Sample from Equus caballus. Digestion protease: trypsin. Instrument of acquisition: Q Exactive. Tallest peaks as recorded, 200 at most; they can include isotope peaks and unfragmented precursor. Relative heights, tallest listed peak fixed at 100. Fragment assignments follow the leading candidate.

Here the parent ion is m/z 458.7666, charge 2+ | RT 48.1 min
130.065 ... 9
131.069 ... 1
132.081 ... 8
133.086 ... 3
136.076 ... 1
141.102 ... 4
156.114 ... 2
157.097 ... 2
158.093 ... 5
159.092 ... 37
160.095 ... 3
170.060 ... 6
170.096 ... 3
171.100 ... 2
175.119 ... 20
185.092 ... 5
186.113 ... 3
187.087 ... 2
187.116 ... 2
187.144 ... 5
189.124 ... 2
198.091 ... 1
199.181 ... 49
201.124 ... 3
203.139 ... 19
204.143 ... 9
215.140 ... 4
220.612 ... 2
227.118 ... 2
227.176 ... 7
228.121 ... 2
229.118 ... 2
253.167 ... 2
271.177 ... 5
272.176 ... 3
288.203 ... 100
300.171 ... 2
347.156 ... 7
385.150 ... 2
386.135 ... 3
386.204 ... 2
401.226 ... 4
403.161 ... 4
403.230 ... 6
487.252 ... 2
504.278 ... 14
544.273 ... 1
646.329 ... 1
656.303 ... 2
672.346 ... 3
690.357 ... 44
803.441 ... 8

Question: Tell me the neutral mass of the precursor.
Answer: With 1.00728 as the proton mass, (m/z − 1.00728) × 2 = 915.519 Da.

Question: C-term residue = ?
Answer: Arginine (R).

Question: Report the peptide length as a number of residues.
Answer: Residues: 7.

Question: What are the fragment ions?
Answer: 175.119 [y1 +R], 288.203 [y2 +L], 403.230 [y3 +D], 504.278 [y4 +T], 690.357 [y5 +W], 803.441 [y6 +L], 227.176 [b2 +LL], 158.093 [y1-NH3], 271.177 [y2-NH3], 386.204 [y3-NH3], 487.252 [y4-NH3], 672.346 [y5-H2O], 199.181 [a2], 201.124 [internal-DL-CO], 229.118 [internal-DL], 272.176 [internal-LW-CO], 300.171 [internal-LW], 385.150 [internal-WTD-H2O], 403.161 [internal-WTD], 159.092 [Imm-W], 160.095 [Imm-W iso1]

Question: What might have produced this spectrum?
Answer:
#1 LLWTDLR (very strong)

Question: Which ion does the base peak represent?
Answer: Ion y2 is the peak at m/z 288.203: the last 2 residues (LR), charge 1+.

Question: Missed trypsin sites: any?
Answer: No, none.

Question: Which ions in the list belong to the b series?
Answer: b2.